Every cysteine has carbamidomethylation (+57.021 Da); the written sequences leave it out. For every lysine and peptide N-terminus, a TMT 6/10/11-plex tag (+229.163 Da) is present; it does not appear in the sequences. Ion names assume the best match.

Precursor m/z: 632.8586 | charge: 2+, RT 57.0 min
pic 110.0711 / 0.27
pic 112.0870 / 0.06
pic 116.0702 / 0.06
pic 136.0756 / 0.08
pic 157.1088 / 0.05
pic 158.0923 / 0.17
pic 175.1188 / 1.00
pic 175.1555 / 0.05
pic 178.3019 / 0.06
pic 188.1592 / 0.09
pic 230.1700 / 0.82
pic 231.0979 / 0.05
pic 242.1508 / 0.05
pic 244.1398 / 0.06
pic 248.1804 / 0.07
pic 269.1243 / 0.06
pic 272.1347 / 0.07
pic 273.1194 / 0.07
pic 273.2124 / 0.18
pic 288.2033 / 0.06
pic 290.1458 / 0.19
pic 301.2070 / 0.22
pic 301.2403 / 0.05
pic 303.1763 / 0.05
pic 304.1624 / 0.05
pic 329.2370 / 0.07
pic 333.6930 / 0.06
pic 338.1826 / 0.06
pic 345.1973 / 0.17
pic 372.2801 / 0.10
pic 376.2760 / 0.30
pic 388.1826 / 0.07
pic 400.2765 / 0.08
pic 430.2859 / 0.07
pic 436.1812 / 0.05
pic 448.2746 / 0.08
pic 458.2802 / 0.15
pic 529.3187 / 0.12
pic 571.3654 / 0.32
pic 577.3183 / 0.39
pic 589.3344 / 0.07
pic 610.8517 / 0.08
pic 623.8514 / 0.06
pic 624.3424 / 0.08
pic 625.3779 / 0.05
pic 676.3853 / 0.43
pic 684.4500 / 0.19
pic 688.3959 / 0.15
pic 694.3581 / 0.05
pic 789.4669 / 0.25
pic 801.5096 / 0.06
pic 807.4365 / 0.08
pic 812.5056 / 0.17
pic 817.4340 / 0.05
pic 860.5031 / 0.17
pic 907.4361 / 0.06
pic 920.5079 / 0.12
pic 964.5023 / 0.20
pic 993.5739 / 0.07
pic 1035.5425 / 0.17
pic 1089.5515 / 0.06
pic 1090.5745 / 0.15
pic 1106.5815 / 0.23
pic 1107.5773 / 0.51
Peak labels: y1 at 175.12 | cleaved tag at 230.17 | b4 at 676.39 | b3 at 577.32 | b5 at 789.47 | b1 at 301.21 | y8 at 964.50 | a1 at 273.21 | b6 at 860.50 | y1-NH3 at 158.09 | y6 at 688.40 | p-NH3 2+ at 624.34 | b2 at 448.27 | y3-NH3 at 388.18 | y5 at 589.33 | p-H2O 2+ at 623.85 | R-NH3 immonium at 112.09 | y7 at 817.43 | y1-H2O at 157.11 | y2 at 304.16
Leading candidate: AFEVIATER
ID confidence: near certain
Other candidates: -
Modified residues: only the fixed ones | Calculated mass: 1263.7026 Da | Precursor mass error: +0.0 ppm | Matched intensity: 48%

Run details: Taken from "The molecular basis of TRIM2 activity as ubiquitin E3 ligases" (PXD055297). The study covers Homo sapiens and Mus musculus. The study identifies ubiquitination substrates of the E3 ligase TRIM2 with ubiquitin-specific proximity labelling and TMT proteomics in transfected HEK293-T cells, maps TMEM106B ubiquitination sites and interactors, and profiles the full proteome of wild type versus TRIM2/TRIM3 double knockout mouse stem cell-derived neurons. Recorded for this sample: method: TMT isobaric labelling, high pH reversed-phase fractionation, nanoLC-MS/MS DDA; fraction: fraction 10. Proteins were cut into peptides with trypsin. Fragmentation mode: HCD.